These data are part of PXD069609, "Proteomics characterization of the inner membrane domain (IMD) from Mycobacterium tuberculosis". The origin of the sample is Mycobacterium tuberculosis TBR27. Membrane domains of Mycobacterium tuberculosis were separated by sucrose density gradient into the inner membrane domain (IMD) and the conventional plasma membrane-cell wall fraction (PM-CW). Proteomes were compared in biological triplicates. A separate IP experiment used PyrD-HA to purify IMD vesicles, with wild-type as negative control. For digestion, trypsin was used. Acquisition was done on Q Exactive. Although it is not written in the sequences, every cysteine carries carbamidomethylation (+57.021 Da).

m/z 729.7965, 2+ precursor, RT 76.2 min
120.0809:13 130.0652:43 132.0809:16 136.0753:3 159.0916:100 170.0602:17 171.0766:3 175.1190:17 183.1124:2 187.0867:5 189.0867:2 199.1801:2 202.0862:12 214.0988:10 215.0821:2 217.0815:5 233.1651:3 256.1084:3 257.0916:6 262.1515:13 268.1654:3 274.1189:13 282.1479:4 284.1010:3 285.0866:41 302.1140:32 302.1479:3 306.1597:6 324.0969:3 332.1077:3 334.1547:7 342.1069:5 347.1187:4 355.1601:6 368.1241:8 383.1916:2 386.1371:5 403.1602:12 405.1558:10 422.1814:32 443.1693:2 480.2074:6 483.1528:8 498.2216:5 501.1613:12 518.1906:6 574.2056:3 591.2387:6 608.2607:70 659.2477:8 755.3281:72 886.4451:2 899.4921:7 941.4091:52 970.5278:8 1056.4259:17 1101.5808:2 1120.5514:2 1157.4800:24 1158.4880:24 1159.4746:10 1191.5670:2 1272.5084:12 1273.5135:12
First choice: WDTDWFWCSR (prob. 99%)
Precursor error: -2.6 ppm
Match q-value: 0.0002
Measured neutral mass: 1457.578 Da
Residues whose order the peaks leave open: none
Ions assigned:
ion	m/z
y1	175.1190
y2	262.1515
y3	422.1814
y4	608.2607
y5	755.3281
y6	941.4091
y7	1056.4259
y8	1157.4800
y9	1272.5084
b2	302.1140
b3	403.1602
b4	518.1906
y3-NH3	405.1558
y4-NH3	591.2387
b2-H2O	284.1010
a2	274.1189
int. DT-CO	189.0867
int. DT	217.0815
int. WF-CO	306.1597
int. DTD	332.1077
int. WF	334.1547
int. WC	347.1187
imm. F	120.0809
imm. W	159.0916
y8+i	1158.4880
y8+2i	1159.4746
y9+i	1273.5135